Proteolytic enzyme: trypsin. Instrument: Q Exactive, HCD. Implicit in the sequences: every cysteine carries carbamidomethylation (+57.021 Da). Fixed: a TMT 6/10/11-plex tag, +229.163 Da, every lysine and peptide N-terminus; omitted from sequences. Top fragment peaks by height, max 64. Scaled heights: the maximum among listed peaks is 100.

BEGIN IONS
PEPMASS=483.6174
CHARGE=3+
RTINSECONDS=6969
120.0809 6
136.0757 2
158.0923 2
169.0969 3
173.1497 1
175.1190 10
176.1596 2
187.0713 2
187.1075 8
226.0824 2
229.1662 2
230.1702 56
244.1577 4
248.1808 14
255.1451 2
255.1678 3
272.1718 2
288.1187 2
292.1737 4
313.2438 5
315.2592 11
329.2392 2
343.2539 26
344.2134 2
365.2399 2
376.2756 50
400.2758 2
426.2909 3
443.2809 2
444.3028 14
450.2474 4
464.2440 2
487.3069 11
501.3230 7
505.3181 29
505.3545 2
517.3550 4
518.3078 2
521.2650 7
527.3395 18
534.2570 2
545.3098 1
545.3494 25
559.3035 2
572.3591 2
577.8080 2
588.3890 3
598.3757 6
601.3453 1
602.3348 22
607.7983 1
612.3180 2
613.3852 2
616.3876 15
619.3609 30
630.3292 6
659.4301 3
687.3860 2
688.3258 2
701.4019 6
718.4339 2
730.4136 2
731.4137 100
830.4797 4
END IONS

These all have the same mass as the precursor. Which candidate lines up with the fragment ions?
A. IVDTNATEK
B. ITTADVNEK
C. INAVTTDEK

The answer is ITTADVNEK, option B.

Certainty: very strong
Assignments: 187.0713: int(AD), 230.1702: intact tag, 244.1577: y2-H2O++, 288.1187: int(TAD), 315.2592: a1, 343.2539: b1, 376.2756: y1, 426.2909: b2-H2O, 444.3028: b2, 487.3069: y2-H2O, 505.3181: y2, 517.3550: a3, 527.3395: b3-H2O, 545.3494: b3, 588.3890: a4, 598.3757: b4-H2O, 601.3453: y3-H2O, 602.3348: y3-NH3, 616.3876: b4, 619.3609: y3, 701.4019: y4-NH3, 718.4339: y4, 731.4137: b5, 830.4797: b6